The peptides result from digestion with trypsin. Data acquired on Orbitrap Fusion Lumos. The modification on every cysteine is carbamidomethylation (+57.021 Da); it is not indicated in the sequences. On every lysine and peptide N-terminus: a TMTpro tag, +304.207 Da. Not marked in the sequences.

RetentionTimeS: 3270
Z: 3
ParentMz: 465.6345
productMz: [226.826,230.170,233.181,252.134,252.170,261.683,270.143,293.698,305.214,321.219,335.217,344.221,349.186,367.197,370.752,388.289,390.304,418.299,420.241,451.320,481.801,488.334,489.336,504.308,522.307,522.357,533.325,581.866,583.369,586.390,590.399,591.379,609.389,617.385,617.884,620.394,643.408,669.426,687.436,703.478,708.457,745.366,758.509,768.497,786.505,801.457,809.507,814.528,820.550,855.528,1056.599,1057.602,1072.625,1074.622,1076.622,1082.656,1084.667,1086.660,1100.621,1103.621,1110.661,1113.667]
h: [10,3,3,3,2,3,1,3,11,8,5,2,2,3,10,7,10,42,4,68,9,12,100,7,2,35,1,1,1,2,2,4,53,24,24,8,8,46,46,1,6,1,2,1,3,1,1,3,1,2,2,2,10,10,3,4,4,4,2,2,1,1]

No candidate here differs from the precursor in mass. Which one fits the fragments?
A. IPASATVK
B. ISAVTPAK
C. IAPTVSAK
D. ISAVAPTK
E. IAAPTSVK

C, which is IAPTVSAK. b and y ions with a match: 4 for A, 4 for B, 11 for C, 2 for D and 3 for E.

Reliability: 0.99
Fragment matches: y1 451.32 | y2 522.36 | y2++ 261.68 | y3 609.39 | y4 708.46 | y5 809.51 | b1 418.30 | b2 489.34 | b3 586.39 | b4 687.44 | b5 786.51 | y3-H2O 591.38 | b4-H2O 669.43 | b5-H2O 768.50 | b6-H2O 855.53 | a1 390.30 | a5 758.51 | internal APT-H2O 252.13 | internal APT 270.14 | whole tag 305.21